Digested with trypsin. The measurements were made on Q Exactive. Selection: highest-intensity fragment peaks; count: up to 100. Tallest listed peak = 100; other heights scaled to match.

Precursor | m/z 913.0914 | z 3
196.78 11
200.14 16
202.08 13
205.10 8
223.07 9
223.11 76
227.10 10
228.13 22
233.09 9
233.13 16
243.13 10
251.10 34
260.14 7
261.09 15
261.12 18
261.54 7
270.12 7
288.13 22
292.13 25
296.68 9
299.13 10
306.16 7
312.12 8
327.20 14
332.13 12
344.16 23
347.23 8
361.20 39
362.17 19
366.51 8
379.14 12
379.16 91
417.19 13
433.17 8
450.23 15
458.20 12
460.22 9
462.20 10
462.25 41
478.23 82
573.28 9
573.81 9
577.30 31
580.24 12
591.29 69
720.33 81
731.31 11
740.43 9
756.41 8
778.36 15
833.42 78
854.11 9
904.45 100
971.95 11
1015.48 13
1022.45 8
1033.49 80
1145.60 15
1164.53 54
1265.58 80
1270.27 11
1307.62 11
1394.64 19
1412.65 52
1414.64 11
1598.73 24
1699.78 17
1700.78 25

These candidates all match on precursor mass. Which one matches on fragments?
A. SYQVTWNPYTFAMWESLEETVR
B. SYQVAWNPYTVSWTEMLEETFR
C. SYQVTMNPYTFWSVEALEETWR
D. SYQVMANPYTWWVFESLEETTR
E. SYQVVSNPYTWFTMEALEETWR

E, SYQVVSNPYTWFTMEALEETWR. Matched b and y ions by option: 4 for A, 3 for B, 10 for C, 3 for D and 16 for E.

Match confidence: 99%
Assignments:
200.14	QV-CO internal
202.08	SN internal
223.11	a2
228.13	QV internal
233.09	b2-H2O
233.13	PY-CO internal
243.13	LE internal
251.10	b2
260.14	TW-CO internal
261.09	ME internal
261.12	PY internal
270.12	TW-H2O internal
288.13	TW internal
292.13	YQ internal
299.13	SNP internal
327.20	QVV internal
332.13	MEA internal
344.16	PYT-H2O internal
361.20	y2
362.17	PYT internal
379.16	b3
433.17	TMEA internal
450.23	a4
460.22	b4-H2O
462.20	SNPY internal
462.25	y3
478.23	b4
573.28	y4-H2O
577.30	b5
591.29	y4
720.33	y5
833.42	y6
904.45	y7
1015.48	y8-H2O
1033.49	y8
1164.53	y9
1265.58	y10
1394.64	y11-H2O
1412.65	y11
1598.73	y12
1699.78	y13
1700.78	y13 13C